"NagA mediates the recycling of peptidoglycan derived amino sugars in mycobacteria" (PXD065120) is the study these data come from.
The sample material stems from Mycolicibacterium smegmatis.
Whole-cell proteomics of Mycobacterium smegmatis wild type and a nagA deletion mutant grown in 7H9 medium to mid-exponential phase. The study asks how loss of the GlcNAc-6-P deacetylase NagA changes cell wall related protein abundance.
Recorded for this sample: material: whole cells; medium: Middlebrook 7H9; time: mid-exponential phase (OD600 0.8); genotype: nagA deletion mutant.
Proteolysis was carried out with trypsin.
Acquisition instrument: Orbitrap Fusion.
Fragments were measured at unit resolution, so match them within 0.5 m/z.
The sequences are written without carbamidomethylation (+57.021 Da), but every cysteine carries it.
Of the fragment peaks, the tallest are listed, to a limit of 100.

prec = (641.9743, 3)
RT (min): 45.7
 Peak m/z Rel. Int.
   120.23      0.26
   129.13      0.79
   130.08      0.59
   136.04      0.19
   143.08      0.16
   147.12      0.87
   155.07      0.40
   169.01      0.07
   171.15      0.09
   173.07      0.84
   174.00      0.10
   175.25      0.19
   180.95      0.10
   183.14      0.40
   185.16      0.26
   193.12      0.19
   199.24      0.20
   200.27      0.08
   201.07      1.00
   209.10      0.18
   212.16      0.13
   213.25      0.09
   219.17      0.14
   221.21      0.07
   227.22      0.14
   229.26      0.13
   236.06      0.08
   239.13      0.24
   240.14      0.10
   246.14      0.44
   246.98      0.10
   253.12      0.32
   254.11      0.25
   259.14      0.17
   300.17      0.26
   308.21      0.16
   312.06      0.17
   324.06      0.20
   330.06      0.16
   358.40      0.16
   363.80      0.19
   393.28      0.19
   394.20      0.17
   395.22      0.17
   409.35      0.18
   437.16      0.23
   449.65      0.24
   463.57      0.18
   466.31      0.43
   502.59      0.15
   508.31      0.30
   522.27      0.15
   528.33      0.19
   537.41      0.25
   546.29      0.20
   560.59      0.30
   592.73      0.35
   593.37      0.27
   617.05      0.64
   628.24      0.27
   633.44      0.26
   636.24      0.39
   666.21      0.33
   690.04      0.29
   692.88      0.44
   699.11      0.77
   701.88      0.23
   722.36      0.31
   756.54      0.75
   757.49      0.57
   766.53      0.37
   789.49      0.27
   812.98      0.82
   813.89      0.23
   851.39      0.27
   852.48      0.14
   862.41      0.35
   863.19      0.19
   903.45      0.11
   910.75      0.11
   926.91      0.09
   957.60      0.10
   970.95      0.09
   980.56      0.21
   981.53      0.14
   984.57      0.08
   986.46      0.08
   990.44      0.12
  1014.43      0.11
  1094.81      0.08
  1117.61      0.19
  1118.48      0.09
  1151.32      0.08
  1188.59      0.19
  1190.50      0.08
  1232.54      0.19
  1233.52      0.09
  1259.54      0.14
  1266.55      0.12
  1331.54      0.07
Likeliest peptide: EAVLDHAAHEEAEEFVK
Assignment confidence: 99%
Other possibilities: -
PTMs: none | Molecular formula: C84H126N22O30 | Precursor mass error: +0.0 ppm | Neutral mass: 1922.901 Da | Order taken from the database: E1-A2, A12-E13
Ion assignments: 120.23 imm. F, 129.13 y1-H2O+, 147.12 y1+, 173.07 a2+, 183.14 b2-H2O+, 201.07 b2+, 246.14 y2+, 300.17 b3+, 393.28 y3+, 395.22 b4-H2O+ or b8-H2O++, 466.31 y12+++, 522.27 y4+, 528.33 b5+, 537.41 b10++, 636.24 p-H2O+++, 692.88 b13-H2O++, 699.11 y12++, 701.88 b13++, 722.36 y6+, 756.54 y13++, 766.53 b14++, 812.98 y14++, 851.39 y7+, 852.48 y7+ iso1, 862.41 y15++, 980.56 y8+, 981.53 y8+ iso1, 1117.61 y9+, 1118.48 y9+ iso1, 1188.59 y10+, 1259.54 y11+